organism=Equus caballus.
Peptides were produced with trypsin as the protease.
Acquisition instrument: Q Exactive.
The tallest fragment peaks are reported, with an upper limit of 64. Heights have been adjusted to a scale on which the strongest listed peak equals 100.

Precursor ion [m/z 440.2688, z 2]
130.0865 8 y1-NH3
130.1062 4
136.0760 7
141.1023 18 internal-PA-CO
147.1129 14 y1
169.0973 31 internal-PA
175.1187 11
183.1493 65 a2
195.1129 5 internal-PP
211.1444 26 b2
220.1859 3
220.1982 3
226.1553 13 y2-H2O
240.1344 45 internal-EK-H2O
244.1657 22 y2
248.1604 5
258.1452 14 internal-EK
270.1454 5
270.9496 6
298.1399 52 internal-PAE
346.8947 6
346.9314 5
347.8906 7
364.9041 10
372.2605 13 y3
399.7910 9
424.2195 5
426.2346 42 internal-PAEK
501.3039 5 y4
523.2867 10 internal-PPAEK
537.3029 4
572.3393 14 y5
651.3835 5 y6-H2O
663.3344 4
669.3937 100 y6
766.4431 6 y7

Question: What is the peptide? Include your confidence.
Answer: LPPAEKPK - 99%

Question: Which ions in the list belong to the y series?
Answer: y1, y2, y3, y4, y5, y6 and y7.

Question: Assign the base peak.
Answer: The ion y6 gives the peak at m/z 669.3937; it corresponds to the last 6 residues (PAEKPK), charge 1+.

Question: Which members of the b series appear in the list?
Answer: b2.

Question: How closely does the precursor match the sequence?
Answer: The m/z should be 440.2686 in theory, so the error is +0.6 ppm.